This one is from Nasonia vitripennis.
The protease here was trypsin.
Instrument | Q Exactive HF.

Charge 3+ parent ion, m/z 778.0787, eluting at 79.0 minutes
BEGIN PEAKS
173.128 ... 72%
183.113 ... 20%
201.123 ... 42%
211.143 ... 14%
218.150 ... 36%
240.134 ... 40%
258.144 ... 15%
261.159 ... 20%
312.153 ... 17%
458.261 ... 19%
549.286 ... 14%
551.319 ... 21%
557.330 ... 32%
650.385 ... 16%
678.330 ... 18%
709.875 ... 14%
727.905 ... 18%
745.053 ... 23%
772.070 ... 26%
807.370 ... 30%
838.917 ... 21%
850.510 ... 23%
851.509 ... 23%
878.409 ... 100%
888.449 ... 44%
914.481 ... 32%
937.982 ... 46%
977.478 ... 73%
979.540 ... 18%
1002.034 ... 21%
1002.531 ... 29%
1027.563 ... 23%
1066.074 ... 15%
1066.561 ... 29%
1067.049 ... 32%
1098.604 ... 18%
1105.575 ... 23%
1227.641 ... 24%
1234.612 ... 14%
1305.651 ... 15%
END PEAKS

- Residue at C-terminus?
  K (lysine).

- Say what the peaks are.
  y2 +AK: 218.150
y5 +TTE: 549.286
y6 +E: 678.330
y7 +E: 807.370
y8 +A: 878.409
y9 +V: 977.478
y10 +K: 1105.575
y11 +E: 1234.612
y12 +A: 1305.651
y13(2+) +I: 709.875
y15(2+) +EE: 838.917
y16(2+) +V: 888.449
y17(2+) +V: 937.982
y18(2+) +K: 1002.034
y19(2+) +E: 1066.561
y20(3+) +T: 745.053
b2 +VT: 201.123
b4 +EK: 458.261
b5 +V: 557.330
b8 +VEE: 914.481
b9 +I: 1027.563
b10 +A: 1098.604
b11 +E: 1227.641
b13(2+) +KV: 727.905
b2-H2O: 183.113
b3-H2O: 312.153
a2: 173.128
precursor-H2O(3+): 772.070
internal EK-H2O: 240.134
internal EK: 258.144
y18(2+)+i: 1002.531

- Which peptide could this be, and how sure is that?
    VTEKVVEEIAEKVAEETTEAK - 0.99